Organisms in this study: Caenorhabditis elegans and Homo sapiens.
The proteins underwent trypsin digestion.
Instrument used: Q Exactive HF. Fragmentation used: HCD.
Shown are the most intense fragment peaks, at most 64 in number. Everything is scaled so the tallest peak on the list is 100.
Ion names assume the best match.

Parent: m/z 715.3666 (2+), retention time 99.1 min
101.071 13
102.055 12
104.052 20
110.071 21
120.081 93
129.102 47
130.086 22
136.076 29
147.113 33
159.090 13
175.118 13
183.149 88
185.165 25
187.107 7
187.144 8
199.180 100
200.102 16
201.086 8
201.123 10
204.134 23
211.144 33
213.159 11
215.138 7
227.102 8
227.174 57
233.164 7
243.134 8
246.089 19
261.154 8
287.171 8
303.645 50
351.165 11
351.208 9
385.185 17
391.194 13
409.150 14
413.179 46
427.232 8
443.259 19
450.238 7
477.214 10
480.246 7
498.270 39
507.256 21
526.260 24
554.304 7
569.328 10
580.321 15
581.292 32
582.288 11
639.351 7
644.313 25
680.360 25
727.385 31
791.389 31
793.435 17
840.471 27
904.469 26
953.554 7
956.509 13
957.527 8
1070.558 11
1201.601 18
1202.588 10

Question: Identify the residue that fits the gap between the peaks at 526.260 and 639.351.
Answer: Spacing 113.091 -> leucine or isoleucine (L/I), residue mass 113.084.

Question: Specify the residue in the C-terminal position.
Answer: That is lysine (K).

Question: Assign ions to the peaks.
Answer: {"y1 +K": 147.113, "y2 +G": 204.134, "y3 +M[Oxidation]": 351.165, "y4 +V": 450.238, "y5 +G": 507.256, "y6 +H": 644.313, "y7 +F": 791.389, "y8 +I": 904.469, "b4": 413.179, "b5 +I": 526.260, "b6 +I": 639.351, "y1-H2O": 129.102, "y1-NH3": 130.086, "y2-NH3": 187.107, "y3-CH4SO": 287.171, "y5-CH4SO": 443.259, "y6-CH4SO": 580.321, "y7-CH4SO": 727.385, "y8-CH4SO": 840.471, "y9-CH4SO": 953.554, "a4": 385.185, "a5": 498.270, "imm Q": 101.071, "imm M": 104.052, "imm H": 110.071, "imm F": 120.081}

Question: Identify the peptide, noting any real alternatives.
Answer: [Gln->pyro-Glu]-QGFPIIFHGVM[Oxidation]GK (98%)

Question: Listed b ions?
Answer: b4, b5 and b6.

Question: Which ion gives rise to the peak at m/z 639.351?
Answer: Peak m/z 639.351 -> b6: the first 6 residues (QGFPII), charge 1+.